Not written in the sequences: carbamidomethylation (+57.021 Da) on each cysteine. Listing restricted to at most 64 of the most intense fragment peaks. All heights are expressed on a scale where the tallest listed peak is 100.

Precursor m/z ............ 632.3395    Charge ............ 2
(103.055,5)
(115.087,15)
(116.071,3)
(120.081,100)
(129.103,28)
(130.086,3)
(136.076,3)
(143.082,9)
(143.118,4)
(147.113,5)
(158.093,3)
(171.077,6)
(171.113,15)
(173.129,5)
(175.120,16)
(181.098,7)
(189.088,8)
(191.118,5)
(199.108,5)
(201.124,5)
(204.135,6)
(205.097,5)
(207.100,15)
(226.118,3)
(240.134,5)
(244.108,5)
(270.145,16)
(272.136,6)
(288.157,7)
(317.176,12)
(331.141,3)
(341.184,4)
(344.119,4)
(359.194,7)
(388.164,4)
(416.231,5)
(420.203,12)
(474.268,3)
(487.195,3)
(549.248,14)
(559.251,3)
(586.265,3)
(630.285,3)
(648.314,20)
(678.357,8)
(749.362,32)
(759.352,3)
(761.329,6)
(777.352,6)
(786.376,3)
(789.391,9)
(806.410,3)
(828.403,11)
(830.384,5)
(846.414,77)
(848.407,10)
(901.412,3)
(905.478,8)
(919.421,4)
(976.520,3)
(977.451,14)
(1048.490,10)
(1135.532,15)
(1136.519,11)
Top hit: STVAVQGFGNVGK, 99%
Formula: C55H90N16O18; Matched intensity: 34%; Bond coverage: 8 of 12; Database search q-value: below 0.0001; From protein: Glutamate dehydrogenase (gluD, A0A0B7GUB4); Location: 213-225; Neutral mass: 1262.664 Da
Peak labels: 147.113: y1; 204.135: y2; 474.268: y5; 678.357: y7; 806.410: y8; 905.478: y9; 976.520: y10; 189.088: b2; 288.157: b3; 359.194: b4; 129.103: y1-H2O; 130.086: y1-NH3; 789.391: y8-NH3; 171.077: b2-H2O; 270.145: b3-H2O; 341.184: b4-H2O; 120.081: immonium F
Likely co-fragmented peptide: AAFGGGGDKSAMPTVEMNR [z=3] - 143.082: b2; 175.120: y1; 420.203: y3; 549.248: y4; 648.314: y5; 749.362: y6; 846.414: y7; 977.451: y8; 1048.490: y9; 1135.532: y10

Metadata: The sample: material: cell pellet. Protease: trypsin. The measurements were made on Q Exactive.